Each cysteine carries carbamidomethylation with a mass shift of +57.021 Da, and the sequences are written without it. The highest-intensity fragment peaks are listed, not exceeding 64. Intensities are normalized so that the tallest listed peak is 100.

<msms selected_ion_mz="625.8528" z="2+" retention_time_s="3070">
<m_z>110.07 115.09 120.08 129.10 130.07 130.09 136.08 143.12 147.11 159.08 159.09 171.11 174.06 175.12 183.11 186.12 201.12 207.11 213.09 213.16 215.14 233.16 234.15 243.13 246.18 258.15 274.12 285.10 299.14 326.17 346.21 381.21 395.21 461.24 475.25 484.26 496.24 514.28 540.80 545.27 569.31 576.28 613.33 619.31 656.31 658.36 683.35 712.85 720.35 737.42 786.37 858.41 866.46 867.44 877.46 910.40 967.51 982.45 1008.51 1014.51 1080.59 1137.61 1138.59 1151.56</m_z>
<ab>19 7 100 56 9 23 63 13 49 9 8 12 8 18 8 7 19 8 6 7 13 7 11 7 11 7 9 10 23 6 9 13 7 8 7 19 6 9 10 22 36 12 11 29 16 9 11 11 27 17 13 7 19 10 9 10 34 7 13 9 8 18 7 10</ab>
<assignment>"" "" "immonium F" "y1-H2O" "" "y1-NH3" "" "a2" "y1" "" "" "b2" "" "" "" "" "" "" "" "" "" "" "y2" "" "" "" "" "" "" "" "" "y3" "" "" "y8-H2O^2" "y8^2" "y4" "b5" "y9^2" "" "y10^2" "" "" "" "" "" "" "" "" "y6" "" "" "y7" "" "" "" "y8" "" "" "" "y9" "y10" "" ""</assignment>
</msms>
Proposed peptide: IGLTELKDFSK - confident
Calculated monoisotopic mass: 1249.6918 Da; Precursor error: -0.6 ppm; Cleavages seen: 9 of 10; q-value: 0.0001; Protein: Apolipoprotein B-100 (apoba, A0A8N7T7N7); Residues whose order the peaks leave open: L6-K7
Likely interfering peptide: YYKVEPLDFTGTDAQK (3+, m/z 625.64): 346.21: y3, 461.24: y4, 720.35: y7, 982.45: y9, 1008.51: b8

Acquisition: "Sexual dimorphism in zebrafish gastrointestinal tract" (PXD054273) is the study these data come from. The sample material stems from Danio rerio. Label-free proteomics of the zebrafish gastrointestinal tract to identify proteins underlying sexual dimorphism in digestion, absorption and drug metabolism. Sample details: material: gastrointestinal tract. Peptides were produced with trypsin as the protease. For these measurements the instrument was Q Exactive HF and fragmentation was done by HCD.